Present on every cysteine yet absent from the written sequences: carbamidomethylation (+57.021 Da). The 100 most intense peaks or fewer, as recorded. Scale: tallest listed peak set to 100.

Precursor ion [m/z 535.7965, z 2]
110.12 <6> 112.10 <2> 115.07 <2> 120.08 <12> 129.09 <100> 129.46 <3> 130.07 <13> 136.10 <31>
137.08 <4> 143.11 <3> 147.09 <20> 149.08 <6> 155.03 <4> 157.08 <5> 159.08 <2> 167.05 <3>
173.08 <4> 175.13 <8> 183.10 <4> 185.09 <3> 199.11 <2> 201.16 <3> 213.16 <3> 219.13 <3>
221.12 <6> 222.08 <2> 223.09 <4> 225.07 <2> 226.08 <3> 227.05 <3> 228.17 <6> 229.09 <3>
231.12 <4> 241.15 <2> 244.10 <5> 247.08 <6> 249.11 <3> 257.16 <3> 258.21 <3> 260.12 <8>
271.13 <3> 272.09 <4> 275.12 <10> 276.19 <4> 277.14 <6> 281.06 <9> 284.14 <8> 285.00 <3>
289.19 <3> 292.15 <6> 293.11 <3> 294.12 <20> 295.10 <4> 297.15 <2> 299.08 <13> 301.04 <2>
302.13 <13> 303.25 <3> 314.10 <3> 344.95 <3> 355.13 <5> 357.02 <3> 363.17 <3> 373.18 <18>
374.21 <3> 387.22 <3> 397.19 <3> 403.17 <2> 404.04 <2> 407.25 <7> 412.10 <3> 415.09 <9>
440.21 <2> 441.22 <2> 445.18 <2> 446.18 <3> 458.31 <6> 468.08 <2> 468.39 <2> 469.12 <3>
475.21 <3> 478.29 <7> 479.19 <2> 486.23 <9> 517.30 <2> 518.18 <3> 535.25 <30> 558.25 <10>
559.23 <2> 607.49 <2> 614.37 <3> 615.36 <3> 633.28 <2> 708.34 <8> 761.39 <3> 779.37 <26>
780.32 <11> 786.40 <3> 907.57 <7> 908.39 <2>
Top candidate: YKATEALFK, high
Modifications: none
Molecular formula: C51H79N11O14
Calculated mass: 1069.5808 Da
Bond coverage: 6 of 8
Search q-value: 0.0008
From protein: Acyl-CoA thioester hydrolase YciA (yciA, P0A8Z0)
Residues the ladder does not order: Y1-K2, T4-E5
Fragment assignments: imm(F) = 120.08 | y1-H2O = 129.09 | y1 = 147.09 | b2-NH3 = 275.12 | y2-NH3 = 277.14 | b2 = 292.15 | y2 = 294.12 | b3 = 363.17 | y3 = 407.25 | b4-H2O = 446.18 | y4 = 478.29 | y4 M+1 = 479.19 | y6 = 708.34 | y7-H2O = 761.39 | y7 = 779.37 | y7 M+1 = 780.32

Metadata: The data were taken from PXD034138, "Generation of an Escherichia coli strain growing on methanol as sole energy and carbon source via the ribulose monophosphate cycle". This one is from Escherichia coli. Sample conditions: material: cells. The proteins had been digested by trypsin. Measurements were performed with Orbitrap Fusion Lumos as the instrument. The fragment scans are low resolution (about ±0.5 m/z).